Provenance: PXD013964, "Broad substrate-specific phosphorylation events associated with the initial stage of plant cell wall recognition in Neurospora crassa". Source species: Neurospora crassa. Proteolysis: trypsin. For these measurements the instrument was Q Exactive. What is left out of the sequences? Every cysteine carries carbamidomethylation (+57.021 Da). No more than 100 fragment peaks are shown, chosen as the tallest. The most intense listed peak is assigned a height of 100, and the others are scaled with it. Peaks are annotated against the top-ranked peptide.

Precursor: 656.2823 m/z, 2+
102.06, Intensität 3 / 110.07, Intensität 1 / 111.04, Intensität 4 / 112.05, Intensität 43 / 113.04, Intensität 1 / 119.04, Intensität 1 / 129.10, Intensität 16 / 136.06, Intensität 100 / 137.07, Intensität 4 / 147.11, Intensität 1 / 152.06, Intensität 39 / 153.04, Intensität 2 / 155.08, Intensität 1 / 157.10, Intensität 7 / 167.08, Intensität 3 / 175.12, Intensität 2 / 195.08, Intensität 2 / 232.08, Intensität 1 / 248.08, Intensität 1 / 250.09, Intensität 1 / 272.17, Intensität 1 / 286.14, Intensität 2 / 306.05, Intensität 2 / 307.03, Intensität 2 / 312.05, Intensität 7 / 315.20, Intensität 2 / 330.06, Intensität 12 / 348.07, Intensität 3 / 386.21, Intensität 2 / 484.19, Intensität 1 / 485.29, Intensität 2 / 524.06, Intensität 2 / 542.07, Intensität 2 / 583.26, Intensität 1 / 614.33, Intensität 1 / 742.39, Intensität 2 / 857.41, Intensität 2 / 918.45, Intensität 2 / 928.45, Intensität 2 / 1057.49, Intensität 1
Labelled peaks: 484.19 (y3), 583.26 (y4), 157.10 (b2), 286.14 (b3), 386.21 (y3-98), 485.29 (y4-98), 614.33 (y5-98), 742.39 (y6-98), 857.41 (y7-98), 928.45 (y8-98), 1057.49 (y9-98), 129.10 (a2), 102.06 (imm E)
Suggested sequence: GVEADQEVRT(+79.97)Q
Probability correct: 0.90
Precursor error: -0.2 ppm
Explained intensity: 15%
Bonds covered: 4 of 10
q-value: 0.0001
Protein match: Inhibitor I9 domain-containing protein (NCU16822, V5INN0)
Protein positions: 105-115
Protein's organism: Neurospora crassa
Neutral mass: 1310.550 Da
Residues whose order the peaks leave open: G1-V2, A4-E7, R9-Q11